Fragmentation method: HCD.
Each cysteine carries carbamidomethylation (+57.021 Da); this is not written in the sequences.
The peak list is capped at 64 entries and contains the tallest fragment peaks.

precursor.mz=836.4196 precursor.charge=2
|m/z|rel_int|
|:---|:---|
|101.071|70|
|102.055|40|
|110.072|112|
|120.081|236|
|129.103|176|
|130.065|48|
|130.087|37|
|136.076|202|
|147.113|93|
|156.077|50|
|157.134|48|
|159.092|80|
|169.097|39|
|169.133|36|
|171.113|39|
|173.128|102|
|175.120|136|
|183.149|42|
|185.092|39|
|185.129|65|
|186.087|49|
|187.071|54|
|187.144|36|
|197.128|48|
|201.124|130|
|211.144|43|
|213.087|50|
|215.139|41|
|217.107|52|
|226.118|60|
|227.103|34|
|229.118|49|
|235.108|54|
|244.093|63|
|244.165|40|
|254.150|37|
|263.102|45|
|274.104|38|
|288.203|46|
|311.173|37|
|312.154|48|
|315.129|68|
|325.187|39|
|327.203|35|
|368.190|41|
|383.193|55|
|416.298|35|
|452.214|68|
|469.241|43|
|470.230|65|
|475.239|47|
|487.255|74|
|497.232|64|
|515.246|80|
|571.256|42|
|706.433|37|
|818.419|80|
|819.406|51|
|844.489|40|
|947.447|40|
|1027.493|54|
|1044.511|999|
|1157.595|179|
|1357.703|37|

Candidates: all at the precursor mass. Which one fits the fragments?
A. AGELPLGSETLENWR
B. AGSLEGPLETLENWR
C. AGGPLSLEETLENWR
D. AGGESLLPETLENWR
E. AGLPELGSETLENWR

D

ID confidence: 99%
Fragment annotation: [(1044.511, "y(8)"), (1157.595, "y(9)"), (175.120, "y(1)"), (159.092, "Imm-W"), (515.246, "b(6)"), (818.419, "y(6)"), (487.255, "a(6)"), (101.071, "a(2)"), (315.129, "b(4)"), (497.232, "b(6)-H2O"), (244.093, "int GGE"), (1027.493, "y(8)-NH3"), (186.087, "b(3)"), (475.239, "y(3)"), (102.055, "Imm-E"), (947.447, "y(7)"), (274.104, "int GES"), (1357.703, "y(11)")]